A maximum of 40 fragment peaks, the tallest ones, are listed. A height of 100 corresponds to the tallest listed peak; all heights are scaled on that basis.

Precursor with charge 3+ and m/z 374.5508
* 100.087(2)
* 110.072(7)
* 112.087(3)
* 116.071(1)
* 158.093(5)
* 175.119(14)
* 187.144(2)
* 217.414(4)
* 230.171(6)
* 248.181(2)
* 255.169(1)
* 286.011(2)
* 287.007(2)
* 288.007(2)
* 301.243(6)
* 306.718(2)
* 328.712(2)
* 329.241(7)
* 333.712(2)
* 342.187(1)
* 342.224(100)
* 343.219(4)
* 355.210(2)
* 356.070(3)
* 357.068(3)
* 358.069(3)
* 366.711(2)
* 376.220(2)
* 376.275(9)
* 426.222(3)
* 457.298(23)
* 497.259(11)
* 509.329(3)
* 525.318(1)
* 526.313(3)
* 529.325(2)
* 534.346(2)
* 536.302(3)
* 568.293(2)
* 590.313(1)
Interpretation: (tmt)-LNPAANHR (near certain, 99%)
Elemental formula: C45[13C]4H81N16[15N]O13
Monoisotopic mass: 1120.6304 Da
Precursor mass error: +0.1 ppm
Bonds covered: 5 of 7
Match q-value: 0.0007
Measured neutral mass: 1120.631 Da
Order taken from the database: L1-N2, N6-H7
Explained peaks: [(110.072, "Imm-H"), (112.087, "Imm-R-NH3"), (158.093, "y(1)-NH3"), (175.119, "y(1)"), (230.171, "whole tag"), (426.222, "y(3)"), (457.298, "b(2)"), (497.259, "y(4)"), (568.293, "y(5)")]

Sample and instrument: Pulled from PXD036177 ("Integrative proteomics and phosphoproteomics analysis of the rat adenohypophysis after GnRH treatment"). Taxonomy: Rattus norvegicus. Sample details: material: adenohypophysis; multiplexed conditions: negative control and GnRH (gonadorelin) treated. Protease used: trypsin. Instrument: Q Exactive HF (fragmentation by HCD).